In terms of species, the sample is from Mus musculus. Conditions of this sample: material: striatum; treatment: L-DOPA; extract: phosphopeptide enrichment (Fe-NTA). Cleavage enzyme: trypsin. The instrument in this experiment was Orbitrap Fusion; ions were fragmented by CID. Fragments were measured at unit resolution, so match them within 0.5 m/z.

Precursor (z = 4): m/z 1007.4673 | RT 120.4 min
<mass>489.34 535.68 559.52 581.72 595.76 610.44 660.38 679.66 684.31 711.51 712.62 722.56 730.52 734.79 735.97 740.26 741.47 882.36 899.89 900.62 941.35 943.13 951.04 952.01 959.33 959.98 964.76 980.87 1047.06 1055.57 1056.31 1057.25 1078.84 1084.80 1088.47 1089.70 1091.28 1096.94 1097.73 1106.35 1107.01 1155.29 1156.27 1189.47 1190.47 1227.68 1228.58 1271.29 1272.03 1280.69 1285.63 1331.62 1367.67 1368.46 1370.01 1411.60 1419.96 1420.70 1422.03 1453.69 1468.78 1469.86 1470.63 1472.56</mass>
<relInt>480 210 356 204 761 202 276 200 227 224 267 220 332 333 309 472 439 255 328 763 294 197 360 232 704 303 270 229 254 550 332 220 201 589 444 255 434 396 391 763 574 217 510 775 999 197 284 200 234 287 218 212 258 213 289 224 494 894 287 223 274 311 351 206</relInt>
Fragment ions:
b3: 489.34
y13^2+: 684.31
y14^2+: 734.79
y6: 740.26
y21^2+: 1055.57
b10: 1088.47
y22^2+: 1106.35
b11: 1189.47
y25^2+: 1227.68
b26-H2O^2+: 1271.29
y13: 1367.67
y29^2+: 1419.96
y14: 1468.78
y30^2+: 1470.63
Peptide candidates:
1) (+229.16)-SATPATDGSATPATDGSVTPATDGSITPATDGSVT(+79.97)PATDR, 60%
2) (+229.16)-SATPATDGSATPATDGSVTPATDGSITPATDGS(+79.97)VTPATDR, 10%
3) (+229.16)-SATPATDGSATPATDGSVTPATDGSITPAT(+79.97)DGSVTPATDR, 5%
4) (+229.16)-SATPATDGSATPATDGSVTPATDGSIT(+79.97)PATDGSVTPATDR, 5%
5) none of these, 20%
The fragments leave the site open.
From protein: CaM kinase-like vesicle-associated protein (Camkv, Q3UHL1) | Residues: 396-435 | Organism: Mus musculus | Neutral mass: 4025.840 Da